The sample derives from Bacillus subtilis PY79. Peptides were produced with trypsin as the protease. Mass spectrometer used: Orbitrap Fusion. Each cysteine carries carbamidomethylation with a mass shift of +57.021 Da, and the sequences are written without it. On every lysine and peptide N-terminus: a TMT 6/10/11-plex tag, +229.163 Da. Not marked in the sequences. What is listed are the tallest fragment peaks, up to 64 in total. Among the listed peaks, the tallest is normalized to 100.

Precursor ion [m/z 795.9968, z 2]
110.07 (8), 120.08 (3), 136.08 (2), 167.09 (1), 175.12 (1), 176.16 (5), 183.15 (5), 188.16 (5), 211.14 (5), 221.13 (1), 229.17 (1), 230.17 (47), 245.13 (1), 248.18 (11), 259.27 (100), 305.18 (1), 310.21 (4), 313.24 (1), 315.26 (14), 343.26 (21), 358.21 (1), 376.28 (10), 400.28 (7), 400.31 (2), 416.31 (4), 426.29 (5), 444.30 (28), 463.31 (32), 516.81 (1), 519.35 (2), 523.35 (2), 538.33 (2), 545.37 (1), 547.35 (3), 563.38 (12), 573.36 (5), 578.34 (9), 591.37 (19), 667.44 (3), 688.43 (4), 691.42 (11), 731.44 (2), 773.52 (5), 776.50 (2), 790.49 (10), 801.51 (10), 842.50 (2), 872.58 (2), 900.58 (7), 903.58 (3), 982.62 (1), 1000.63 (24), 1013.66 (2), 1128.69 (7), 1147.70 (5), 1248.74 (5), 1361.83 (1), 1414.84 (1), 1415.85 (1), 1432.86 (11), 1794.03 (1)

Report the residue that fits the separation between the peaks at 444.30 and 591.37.
The separation is 147.07, consistent with phenylalanine (F) at residue mass 147.07.

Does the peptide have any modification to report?
No, none to report.

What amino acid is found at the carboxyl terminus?
That is lysine (K).

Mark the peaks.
[(376.28, "y1+"), (463.31, "y2+"), (578.34, "y3+"), (691.42, "y4+"), (790.49, "y5+"), (903.58, "y6+"), (1000.63, "y7+"), (1147.70, "y8+"), (1248.74, "y9+"), (343.26, "b1+"), (444.30, "b2+"), (591.37, "b3+"), (688.43, "b4+"), (801.51, "b5+"), (900.58, "b6+"), (1013.66, "b7+"), (1128.69, "b8+"), (982.62, "y7-H2O+"), (426.29, "b2-H2O+"), (573.36, "b3-H2O+"), (315.26, "a1+"), (416.31, "a2+"), (563.38, "a3+"), (773.52, "a5+"), (872.58, "a6+"), (183.15, "internal-PI-CO"), (211.14, "internal-PI"), (245.13, "internal-FP"), (310.21, "internal-PIV"), (358.21, "internal-FPI"), (538.33, "internal-PIVLD"), (120.08, "imm F"), (230.17, "cleaved tag")]

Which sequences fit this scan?
LTFPIVLDSK
Probability correct: 99%
Runners-up: none close

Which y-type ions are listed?
y1, y2, y3, y4, y5, y6, y7, y8 and y9.